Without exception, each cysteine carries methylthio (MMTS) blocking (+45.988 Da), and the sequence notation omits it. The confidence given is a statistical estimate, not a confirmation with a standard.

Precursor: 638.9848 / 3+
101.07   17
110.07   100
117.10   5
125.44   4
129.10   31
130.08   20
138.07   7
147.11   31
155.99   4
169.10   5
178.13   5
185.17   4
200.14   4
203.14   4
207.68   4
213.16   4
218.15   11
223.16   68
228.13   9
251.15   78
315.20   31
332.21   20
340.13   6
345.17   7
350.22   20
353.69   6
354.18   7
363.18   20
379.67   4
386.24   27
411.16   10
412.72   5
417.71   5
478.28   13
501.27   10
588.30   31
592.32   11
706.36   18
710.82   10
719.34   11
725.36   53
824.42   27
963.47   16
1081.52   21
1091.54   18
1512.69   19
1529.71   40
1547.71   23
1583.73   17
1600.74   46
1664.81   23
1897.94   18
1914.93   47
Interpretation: HLVQNNQEQVHSDAPAK
Confidence: secure
Chemical formula: C80H127N27O28; Error: -0.9 ppm; Explained intensity: 90%; Observed mass: 1913.933 Da; Stretches of unproven order: H1-L2
Peak identities:
101.07   17 = imm. Q
110.07   100 = imm. H
117.10   5 = ?
125.44   4 = ?
129.10   31 = y1-H2O
130.08   20 = y1-NH3
138.07   7 = ?
147.11   31 = y1
155.99   4 = ?
169.10   5 = int. AP
178.13   5 = ?
185.17   4 = int. LV-CO
200.14   4 = y2-H2O
203.14   4 = ?
207.68   4 = ?
213.16   4 = int. LV
218.15   11 = y2
223.16   68 = a2
228.13   9 = ?
251.15   78 = b2
315.20   31 = y3
332.21   20 = b3-H2O
340.13   6 = int. HSD
345.17   7 = b6-NH3²⁺
350.22   20 = b3
353.69   6 = b6²⁺
354.18   7 = y7-H2O²⁺
363.18   20 = y7²⁺
379.67   4 = ?
386.24   27 = y4
411.16   10 = int. HSDA
412.72   5 = y8²⁺
417.71   5 = b7²⁺
478.28   13 = b4
501.27   10 = y5
588.30   31 = y6
592.32   11 = b5
706.36   18 = b6
710.82   10 = y13-NH3²⁺
719.34   11 = y13²⁺
725.36   53 = y7
824.42   27 = y8
963.47   16 = b8
1081.52   21 = y10
1091.54   18 = b9
1512.69   19 = b13-NH3
1529.71   40 = b13
1547.71   23 = y14-H2O
1583.73   17 = b14-NH3
1600.74   46 = b14
1664.81   23 = y15
1897.94   18 = ?
1914.93   47 = ?

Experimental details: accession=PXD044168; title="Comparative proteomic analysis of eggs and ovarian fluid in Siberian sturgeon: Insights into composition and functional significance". This one is from Acipenser baerii. Proteins were digested with trypsin. Acquired on Orbitrap Exploris 480.